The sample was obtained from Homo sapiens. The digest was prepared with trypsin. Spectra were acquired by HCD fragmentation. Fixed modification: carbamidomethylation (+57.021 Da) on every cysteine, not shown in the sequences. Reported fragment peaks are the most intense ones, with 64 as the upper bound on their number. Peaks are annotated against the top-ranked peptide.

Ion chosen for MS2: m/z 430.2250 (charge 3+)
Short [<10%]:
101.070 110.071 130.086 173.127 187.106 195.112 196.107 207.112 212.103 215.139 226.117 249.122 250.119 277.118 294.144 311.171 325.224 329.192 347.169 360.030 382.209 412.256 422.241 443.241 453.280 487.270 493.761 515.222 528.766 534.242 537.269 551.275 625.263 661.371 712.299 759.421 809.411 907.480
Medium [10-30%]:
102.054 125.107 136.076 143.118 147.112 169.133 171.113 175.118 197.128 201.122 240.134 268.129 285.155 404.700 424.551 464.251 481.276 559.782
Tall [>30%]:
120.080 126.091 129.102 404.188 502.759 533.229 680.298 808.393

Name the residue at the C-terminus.
Arginine, symbol R.

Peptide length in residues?
A total of 11 residues.

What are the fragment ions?
175.118 y(1) | 347.169 y(3) | 404.188 y(4) | 533.229 y(5) | 680.298 y(6) | 808.393 y(7) | 404.700 y(7)²⁺ | 502.759 y(9)²⁺ | 559.782 y(10)²⁺ | 171.113 b(1) | 285.155 b(2) | 382.209 b(3) | 481.276 b(4) | 443.241 b(7)²⁺ | 515.222 y(5)-H2O | 268.129 b(2)-NH3 | 464.251 b(4)-NH3 | 143.118 a(1) | 453.280 a(4) | 424.551 parent-NH3³⁺ | 169.133 internal-PV-CO | 197.128 internal-PV | 212.103 internal-NP | 249.122 internal-FE-CO | 277.118 internal-FE | 311.171 internal-NPV | 325.224 internal-PVK | 102.054 imm. E | 120.080 imm. F

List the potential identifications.
(ac)-KNPVKFEGGDR
Confidence: very high